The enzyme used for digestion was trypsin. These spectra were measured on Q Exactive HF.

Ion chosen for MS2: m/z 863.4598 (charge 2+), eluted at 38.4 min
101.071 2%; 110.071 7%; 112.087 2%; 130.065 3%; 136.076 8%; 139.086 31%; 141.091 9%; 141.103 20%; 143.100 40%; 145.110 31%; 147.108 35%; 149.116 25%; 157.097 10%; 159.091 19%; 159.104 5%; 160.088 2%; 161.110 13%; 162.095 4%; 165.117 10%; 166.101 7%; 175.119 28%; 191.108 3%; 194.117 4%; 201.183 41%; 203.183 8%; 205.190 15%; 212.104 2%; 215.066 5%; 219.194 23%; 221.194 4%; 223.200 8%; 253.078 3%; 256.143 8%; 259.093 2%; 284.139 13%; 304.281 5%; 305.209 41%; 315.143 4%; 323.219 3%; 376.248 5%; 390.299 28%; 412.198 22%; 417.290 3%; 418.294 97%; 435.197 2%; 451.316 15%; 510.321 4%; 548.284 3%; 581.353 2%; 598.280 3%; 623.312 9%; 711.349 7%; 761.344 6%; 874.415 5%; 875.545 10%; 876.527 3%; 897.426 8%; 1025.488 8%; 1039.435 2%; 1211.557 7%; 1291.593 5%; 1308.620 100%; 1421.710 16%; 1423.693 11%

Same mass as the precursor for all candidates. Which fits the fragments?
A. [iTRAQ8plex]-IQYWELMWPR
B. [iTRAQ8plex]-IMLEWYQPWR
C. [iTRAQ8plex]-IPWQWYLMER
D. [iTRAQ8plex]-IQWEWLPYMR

C, i.e. [iTRAQ8plex]-IPWQWYLMER. Series b and y, matched ions: 3 for A, 3 for B, 9 for C and 3 for D.

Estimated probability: 99%
Fragment matches: 175.119 [y1 +R], 435.197 [y3 +ME], 548.284 [y4 +L], 711.349 [y5 +Y], 897.426 [y6 +W], 1025.488 [y7 +Q], 1211.557 [y8 +W], 1308.620 [y9 +P], 418.294 [b1 +[iTRAQ8plex]-I], 1291.593 [y9-NH3], 390.299 [a1], 412.198 [internal PWQ], 598.280 [internal PWQW], 101.071 [imm Q], 112.087 [imm R-NH3], 136.076 [imm Y], 159.091 [imm W], 305.209 [whole tag]